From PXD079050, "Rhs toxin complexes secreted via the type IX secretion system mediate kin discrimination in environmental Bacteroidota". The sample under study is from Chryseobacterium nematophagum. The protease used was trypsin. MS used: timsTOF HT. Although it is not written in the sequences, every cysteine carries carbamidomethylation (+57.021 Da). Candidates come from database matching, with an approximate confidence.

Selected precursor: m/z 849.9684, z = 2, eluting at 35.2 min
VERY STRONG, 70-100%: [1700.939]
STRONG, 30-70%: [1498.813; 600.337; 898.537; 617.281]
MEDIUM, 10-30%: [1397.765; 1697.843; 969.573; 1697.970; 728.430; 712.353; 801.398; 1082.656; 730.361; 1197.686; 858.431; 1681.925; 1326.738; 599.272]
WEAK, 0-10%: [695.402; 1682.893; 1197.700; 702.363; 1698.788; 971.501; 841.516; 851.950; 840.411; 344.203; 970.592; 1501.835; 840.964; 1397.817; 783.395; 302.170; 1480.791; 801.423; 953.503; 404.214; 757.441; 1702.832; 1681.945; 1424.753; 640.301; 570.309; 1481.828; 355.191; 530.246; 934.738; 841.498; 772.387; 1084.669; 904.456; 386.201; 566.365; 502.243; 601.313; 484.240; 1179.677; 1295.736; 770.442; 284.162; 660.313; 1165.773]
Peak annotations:
y3 +EQK	404.214
y5 +PV	600.337
y6 +K	728.430
y7 +I	841.516
y8 +G	898.537
y9 +A	969.573
y10 +I	1082.656
y11 +N(+0.98)	1197.686
y12 +E	1326.738
y13 +A	1397.765
y14 +T	1498.813
b3 +SLT	302.170
b6 +AEN(+0.98)	617.281
b7 +I	730.361
b8 +A	801.398
b9 +G	858.431
b10 +I	971.501
b13 +KPV	1295.736
b14 +E	1424.753
y3-H2O	386.201
y11-H2O	1179.677
y14-H2O	1480.791
b3-H2O	284.162
b5-H2O	484.240
b6-H2O	599.272
b7-H2O	712.353
b8-H2O	783.395
b9-H2O	840.411
b10-H2O	953.503
a7	702.363
p-H2O^2	840.964
Candidates, best first: {"SLTAEN(+0.98)IAGIKPVEQK": "99%"}
Modified residues: deamidation on N6
Elemental formula: C74H127N19O26
Mass error: +1.3 ppm
Matched intensity: 57%
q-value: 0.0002
Observed mass: 1697.922 Da
Order not shown by the fragments: S1-L2, P12-V13, Q15-K16